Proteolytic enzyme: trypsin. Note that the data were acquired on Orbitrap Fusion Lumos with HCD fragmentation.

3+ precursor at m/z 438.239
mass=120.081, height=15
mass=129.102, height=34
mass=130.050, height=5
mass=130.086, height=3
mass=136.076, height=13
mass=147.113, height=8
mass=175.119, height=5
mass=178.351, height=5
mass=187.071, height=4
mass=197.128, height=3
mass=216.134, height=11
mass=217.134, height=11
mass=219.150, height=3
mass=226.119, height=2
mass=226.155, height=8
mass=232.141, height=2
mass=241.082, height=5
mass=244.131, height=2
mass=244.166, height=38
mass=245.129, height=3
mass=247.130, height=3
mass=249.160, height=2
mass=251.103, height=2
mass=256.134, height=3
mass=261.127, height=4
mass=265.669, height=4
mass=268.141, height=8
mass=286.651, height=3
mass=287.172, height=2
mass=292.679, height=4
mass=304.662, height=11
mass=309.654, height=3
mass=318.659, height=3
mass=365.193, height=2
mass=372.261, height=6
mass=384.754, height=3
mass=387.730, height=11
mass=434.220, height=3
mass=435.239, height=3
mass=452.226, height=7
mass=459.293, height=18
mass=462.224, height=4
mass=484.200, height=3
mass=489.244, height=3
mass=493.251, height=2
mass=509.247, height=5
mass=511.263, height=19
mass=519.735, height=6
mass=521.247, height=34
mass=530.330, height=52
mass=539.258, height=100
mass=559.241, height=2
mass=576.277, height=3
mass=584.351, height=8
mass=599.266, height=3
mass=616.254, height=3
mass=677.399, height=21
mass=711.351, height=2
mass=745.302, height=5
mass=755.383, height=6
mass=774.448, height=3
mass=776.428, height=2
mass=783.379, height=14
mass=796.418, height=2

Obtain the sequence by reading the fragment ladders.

Converting the precursor at m/z 438.239 (3+) to neutral mass gives 1311.695 Da.

Starting from water plus a proton (19.018), the y series reads from the C-terminus:
y1 147.113: +128.095 = K
y2 244.166: +97.053 = P
y3 372.261: +128.095 = K
y4 459.293: +87.032 = S
y5 530.330: +71.037 = A
y6 677.399: +147.069 = F
y7 774.448: +97.049 = P
MH+ minus the last y ion: 538.25 = an unassigned stretch

From the N-terminus, the b series, with one proton (1.007) as its origin:
b 268.141: +267.134 = an unassigned stretch
b 365.193: +97.052 = P
b 452.226: +87.033 = S
b 539.258: +87.032 = S
b 783.379: +244.121 = a gap consistent with F + P, or L/I + M

Sequence with mass gaps: [gap 267.134]PSSPFASKPK.

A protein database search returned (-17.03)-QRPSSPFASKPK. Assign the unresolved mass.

- (-17.03)-QR: calculated 267.133, observed 267.134
Its calculated mass is 1311.694 Da, and the precursor gives 1311.695.

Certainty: near certain, 99%
Annotation:
120.08 imm. F
129.10 y1-H2O
130.09 y1-NH3
147.11 y1
216.13 int(SK)
217.13 int(PF-CO)
226.16 y2-H2O
244.17 y2
245.13 int(PF)
261.13 b5-H2O^2+
265.67 y5^2+
268.14 b2
287.17 int(ASK)
309.65 b6-H2O^2+
318.66 b6^2+
365.19 b3
372.26 y3
387.73 y7^2+
452.23 b4
459.29 y4
462.22 b9-H2O^2+
511.26 a5
521.25 b5-H2O
530.33 y5
539.26 b5
677.40 y6
755.38 a7
774.45 y7
783.38 b7